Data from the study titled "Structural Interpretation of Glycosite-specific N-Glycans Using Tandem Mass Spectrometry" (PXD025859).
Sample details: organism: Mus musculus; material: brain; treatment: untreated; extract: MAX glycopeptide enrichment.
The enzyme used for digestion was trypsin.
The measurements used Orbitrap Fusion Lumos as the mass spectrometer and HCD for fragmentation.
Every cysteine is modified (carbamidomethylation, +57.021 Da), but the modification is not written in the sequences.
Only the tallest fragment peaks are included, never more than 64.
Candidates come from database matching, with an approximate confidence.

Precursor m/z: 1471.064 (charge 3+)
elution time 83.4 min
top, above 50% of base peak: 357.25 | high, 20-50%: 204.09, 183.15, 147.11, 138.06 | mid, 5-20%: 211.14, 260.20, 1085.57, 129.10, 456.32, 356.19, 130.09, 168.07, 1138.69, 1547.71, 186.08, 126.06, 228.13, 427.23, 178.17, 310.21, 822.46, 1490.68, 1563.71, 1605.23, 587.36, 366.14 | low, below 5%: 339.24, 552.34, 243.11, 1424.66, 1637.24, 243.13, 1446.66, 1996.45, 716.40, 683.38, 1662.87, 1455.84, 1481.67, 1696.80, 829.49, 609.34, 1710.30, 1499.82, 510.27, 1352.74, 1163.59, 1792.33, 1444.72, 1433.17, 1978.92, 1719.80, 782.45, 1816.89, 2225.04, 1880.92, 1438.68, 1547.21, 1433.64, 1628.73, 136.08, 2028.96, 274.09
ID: LNQATVTSNRPGLFYGQCSEICGSNHSFM[Oxidation]PIVLEMVPLK (fairly confident)
Intensity explained: 66% | Cleavages seen: 16 of 38 | Neutral mass: 4410.170 Da
Fragment matches: 129.10 = y1-H2O+ | 130.09 = y1-NH3+ | 136.08 = immonium Y | 147.11 = y1+ | 183.15 = internal PI-CO | 211.14 = internal PI | 228.13 = b2+ | 243.11 = internal NQ | 243.13 = internal EI | 260.20 = y2+ | 310.21 = internal PIV | 339.24 = y3-H2O+ | 356.19 = b3+ | 357.25 = y3+ | 427.23 = b4+ | 456.32 = y4+ | 510.27 = b5-H2O+ | 552.34 = internal PIVLE | 587.36 = y5+ | 609.34 = b6-H2O+ | 683.38 = internal PIVLEM | 716.40 = y6+ | 829.49 = y7+ | 1085.57 = b10+ | 1138.69 = y10+ | 1352.74 = b13+ | 1446.66 = b26++ | 1455.84 = y13-CH4SO+ | 1481.67 = b27-NH3++ | 1563.71 = b28++ | 1628.73 = b29-NH3++ | 1637.24 = b29++ | 1662.87 = b15+